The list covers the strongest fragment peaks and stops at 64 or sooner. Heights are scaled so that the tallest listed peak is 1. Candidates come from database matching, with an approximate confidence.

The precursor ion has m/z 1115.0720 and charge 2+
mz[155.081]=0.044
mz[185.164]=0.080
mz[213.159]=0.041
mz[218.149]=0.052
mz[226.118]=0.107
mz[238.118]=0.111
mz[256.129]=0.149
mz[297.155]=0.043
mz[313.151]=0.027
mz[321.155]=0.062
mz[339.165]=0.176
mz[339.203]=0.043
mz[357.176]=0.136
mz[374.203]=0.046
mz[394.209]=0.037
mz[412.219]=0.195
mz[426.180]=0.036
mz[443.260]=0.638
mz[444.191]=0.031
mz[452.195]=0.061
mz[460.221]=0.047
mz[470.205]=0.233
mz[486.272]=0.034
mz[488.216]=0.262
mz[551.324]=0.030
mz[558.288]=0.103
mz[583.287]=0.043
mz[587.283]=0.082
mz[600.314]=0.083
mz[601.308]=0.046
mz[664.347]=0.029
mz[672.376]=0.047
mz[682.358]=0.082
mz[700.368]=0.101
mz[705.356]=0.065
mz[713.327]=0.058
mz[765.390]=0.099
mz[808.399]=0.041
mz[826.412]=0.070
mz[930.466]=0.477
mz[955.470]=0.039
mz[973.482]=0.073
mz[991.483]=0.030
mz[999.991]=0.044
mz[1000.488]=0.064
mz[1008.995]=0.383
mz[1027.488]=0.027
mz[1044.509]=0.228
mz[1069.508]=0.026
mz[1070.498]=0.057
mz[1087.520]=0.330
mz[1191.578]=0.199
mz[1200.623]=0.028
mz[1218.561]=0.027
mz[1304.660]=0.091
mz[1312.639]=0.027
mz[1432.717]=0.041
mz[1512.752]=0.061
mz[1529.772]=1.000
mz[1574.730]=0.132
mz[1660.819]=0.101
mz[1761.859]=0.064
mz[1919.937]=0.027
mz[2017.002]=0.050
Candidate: VLPGTTMPQLFNPQFDPQAK
Confidence: 99%
PTMs: none
Formula: C102H157N25O29S
Calculated monoisotopic mass: 2228.1300 Da
Matched intensity: 73%
Cleavages seen: 14 of 19
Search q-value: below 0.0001
From protein: Cytochrome c (cyc, O66458)
Organism: Aquifex aeolicus
Residues whose order the peaks leave open: V1-L2, G4-T5, P13-Q14, P17-Q18, A19-K20
Peaks accounted for: int(PG) (155.08), a_2 (185.16), b_2 (213.16), y_2 (218.15), int(PQ) (226.12), int(PGT-H2O) (238.12), int(PGT) (256.13), int(PQA) (297.16), int(PQL) (339.20), int(PGTT) (357.18), y_4 (443.26), int(PQLF) (486.27), int(PQFD) (488.22), b_6-H2O (551.32), y_5 (558.29), y_10-H2O++ (587.28), int(PQLFN) (600.31), a_7 (672.38), b_7-H2O (682.36), b_7 (700.37), y_6 (705.36), int(PQFDPQ) (713.33), y_13++ (765.39), y_8 (930.47), y_18-H2O++ (999.99), y_18-NH3++ (1000.49), y_18++ (1009.00), y_9-NH3 (1027.49), y_9 (1044.51), y_10 (1191.58), y_11 (1304.66), y_12 (1432.72), y_13-NH3 (1512.75), y_13 (1529.77), y_14 (1660.82), y_15 (1761.86), y_17 (1919.94)

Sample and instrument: The sample was sourced from Aquifex aeolicus. Shotgun proteomic profiling of the chemolithoautotrophic hyperthermophile Aquifex aeolicus grown on hydrogen, thiosulfate and CO2, to check which carbon fixation enzymes (reverse TCA cycle, putative Wood-Ljungdahl-like pathway) are produced. These two runs are duplicate total-protein extracts prepared with the S-Trap method; there is no experimental contrast. Conditions of this sample: strain: VF5; material: cells; medium: SME mineral medium with thiosulfate under H2/CO2; time: late exponential phase; extract: total protein extract (5% SDS), S-Trap digestion. Protease for the digest: trypsin. Mass spectrometer: Q Exactive. Fragmentation method: HCD.